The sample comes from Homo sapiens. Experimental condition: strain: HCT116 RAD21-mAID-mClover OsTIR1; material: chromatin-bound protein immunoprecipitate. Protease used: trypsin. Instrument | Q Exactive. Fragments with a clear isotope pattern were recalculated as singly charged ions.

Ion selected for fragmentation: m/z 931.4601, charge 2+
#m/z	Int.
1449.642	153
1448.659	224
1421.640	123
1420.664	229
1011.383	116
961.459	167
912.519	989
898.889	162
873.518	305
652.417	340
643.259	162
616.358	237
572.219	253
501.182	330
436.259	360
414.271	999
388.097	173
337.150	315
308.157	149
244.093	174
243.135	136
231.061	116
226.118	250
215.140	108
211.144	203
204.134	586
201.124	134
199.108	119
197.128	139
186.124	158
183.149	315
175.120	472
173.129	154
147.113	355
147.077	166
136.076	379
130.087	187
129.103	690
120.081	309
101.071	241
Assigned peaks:
- y1 +K, 147.113
- y2 +G, 204.134
- y4 +PI, 414.271
- b9, 1011.383
- b13, 1448.659
- y1-H2O, 129.103
- y1-NH3, 130.087
- y2-H2O, 186.124
- a13, 1420.664
- immonium Q, 101.071
Best match: ATNESEDEIPQLVPIGK + a sodium ion in place of a proton (+21.982 Da) (site open)
Confidence: low
Not ruled out: -